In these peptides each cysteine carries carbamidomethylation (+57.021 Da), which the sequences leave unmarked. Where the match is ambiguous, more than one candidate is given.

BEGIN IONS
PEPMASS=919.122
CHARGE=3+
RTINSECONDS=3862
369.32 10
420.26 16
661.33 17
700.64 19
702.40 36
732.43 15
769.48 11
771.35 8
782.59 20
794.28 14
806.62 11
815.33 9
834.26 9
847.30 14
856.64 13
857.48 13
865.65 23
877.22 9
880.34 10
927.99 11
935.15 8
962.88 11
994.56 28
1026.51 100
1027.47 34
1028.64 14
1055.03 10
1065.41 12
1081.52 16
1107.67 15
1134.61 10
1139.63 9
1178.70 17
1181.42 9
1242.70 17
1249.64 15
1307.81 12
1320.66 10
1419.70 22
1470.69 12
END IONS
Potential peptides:
#1 VATPVDWKN[+0.9840]GDSVM[+15.9949]VLPNIPEEEAK (favoured)
Measured neutral mass: 2754.344 Da
Peak identities:
369.32 → b4
702.40 → y6
769.48 → b7
815.33 → y7
856.64 → b16-18^2+ or y23-18^3+
865.65 → b16^2+
1026.51 → y9
1027.47 → y9 M+1
1139.63 → y10
1242.70 → y22^2+

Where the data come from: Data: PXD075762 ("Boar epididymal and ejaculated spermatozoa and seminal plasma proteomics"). The sample derives from Sus scrofa domesticus. The study characterises the proteomes of boar epididymal spermatozoa, ejaculated spermatozoa and seminal plasma to identify seminal plasma proteins bound to ejaculated sperm. Pooled samples from several boars were separated by SDS-PAGE into 20 gel bands each, and each band was analysed by nanoLC-MS/MS, in technical triplicate for the sperm samples. Conditions of this sample: strain: Pietrain; material: epididymal spermatozoa; health: mature fertile; fraction: gel band 14; extract: SDS extraction, SDS-PAGE in-gel tryptic digest. The enzyme used for digestion was trypsin. The spectra come from LTQ Orbitrap Velos, and fragmentation was by CID. Fragment tolerance: 0.5 m/z.